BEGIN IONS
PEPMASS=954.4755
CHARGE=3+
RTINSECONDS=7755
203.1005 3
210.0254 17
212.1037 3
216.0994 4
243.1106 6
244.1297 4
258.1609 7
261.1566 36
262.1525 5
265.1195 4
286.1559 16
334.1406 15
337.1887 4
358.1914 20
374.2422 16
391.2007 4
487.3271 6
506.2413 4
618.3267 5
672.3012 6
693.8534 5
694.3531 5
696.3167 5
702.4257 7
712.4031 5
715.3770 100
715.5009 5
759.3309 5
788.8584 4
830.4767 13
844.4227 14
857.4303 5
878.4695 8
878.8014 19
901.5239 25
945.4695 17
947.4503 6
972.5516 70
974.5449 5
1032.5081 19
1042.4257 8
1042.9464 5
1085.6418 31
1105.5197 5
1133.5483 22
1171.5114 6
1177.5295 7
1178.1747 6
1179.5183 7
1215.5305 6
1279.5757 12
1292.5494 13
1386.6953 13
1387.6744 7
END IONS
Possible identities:
1) YTSMFQTFVDSLNNQIAAQNTLINK (prob. 80%)
2) YTAM(ox)FQTFVDSLNNQIAAQNTLINK (prob. 10%)
Observed mass: 2860.405 Da
Fragment assignments, assuming the first: 244.1297 is y2-17, 261.1566 is y2, 265.1195 is b2, 334.1406 is b3-18, 374.2422 is y3, 487.3271 is y4, 702.4257 is y6, 712.4031 is y13-18^2, 830.4767 is y7, 901.5239 is y8, 972.5516 is y9, 1085.6418 is y10, 1105.5197 is b9

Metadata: Proteolysis was carried out with trypsin. Data were collected on Q Exactive.